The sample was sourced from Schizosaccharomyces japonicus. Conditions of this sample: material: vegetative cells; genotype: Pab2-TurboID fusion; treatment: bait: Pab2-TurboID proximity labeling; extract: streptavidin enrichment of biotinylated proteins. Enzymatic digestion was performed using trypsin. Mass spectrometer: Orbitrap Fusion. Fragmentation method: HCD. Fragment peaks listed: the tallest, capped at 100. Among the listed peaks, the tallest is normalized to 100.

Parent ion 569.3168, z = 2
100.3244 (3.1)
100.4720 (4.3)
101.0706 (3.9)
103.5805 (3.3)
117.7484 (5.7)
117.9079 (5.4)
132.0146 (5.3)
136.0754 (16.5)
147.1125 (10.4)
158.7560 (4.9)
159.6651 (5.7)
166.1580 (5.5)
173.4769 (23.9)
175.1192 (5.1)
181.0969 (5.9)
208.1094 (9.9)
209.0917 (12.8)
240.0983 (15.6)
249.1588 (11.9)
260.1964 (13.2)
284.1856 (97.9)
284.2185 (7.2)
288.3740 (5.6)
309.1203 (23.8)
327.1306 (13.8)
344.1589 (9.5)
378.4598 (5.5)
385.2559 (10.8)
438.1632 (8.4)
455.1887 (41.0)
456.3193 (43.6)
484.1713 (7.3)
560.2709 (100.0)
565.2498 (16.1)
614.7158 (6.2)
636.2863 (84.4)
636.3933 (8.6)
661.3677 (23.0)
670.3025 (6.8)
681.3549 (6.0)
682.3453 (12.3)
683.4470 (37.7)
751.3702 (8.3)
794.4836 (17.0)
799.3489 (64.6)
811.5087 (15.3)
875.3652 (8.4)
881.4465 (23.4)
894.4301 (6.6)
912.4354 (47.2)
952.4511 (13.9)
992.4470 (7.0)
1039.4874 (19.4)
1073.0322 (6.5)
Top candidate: (pyro)-QSQQLNPVLK
Chance of being right: 0.99
Molecular formula: C50H84N14O16; Monoisotopic mass: 1136.6190 Da; Precursor mass error: +0.1 ppm; Bonds covered: 5 of 9; Neutral mass: 1136.619 Da; Order taken from the database: Q1-Q3, L5-N6, P7-V8
Peak assignments:
m/z 147.1125: y1
m/z 260.1964: y2
m/z 456.3193: y4
m/z 683.4470: y6
m/z 811.5087: y7
m/z 327.1306: b3
m/z 455.1887: b4
m/z 794.4836: y7-NH3
m/z 309.1203: b3-H2O
m/z 438.1632: b4-NH3
m/z 344.1589: internal SQQ
m/z 101.0706: imm(Q)